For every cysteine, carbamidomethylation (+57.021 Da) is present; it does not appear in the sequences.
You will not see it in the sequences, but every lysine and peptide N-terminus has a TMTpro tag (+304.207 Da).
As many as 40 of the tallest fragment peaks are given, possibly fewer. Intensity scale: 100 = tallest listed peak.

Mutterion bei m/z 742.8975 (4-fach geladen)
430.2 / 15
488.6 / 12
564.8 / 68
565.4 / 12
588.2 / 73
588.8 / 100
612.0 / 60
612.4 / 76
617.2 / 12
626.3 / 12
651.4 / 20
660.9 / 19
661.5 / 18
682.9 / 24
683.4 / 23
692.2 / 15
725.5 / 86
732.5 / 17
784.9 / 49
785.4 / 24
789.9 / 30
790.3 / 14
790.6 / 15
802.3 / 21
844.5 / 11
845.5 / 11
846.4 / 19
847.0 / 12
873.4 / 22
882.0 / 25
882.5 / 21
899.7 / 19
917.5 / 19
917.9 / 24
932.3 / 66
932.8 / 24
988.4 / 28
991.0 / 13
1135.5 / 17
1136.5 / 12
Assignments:
  617.2 y5
  626.3 b10++
  682.9 b11++
  732.5 b12++
  789.9 b13++
  802.3 y7
  846.4 b14++
  873.4 y8
  882.0 b15++
  917.9 b16++
  988.4 y9
  991.0 b17++
  1135.5 y10
  1136.5 y10 isotope
First choice: ATAHLDAPVAIVDLAAFDANADDLVR
Confidence: probable, 90%
Mass error: -0.6 ppm; Share of listed intensity explained: 24%; Backbone bonds with an ion: 11 of 25; Protein: L-gulono-1,4-lactone oxidase (KY5_1402, A0A291Q3T0); Taxon: Streptomyces formicae

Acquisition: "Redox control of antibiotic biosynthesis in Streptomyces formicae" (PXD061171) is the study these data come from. Biological source: Streptomyces formicae. The sample: material: whole-cell biomass; medium: SFM agar; time: 5 days growth. Cleavage enzyme: trypsin. Instrument = Orbitrap Eclipse; fragmentation = CID. Expect fragment mass errors of up to 0.5 m/z.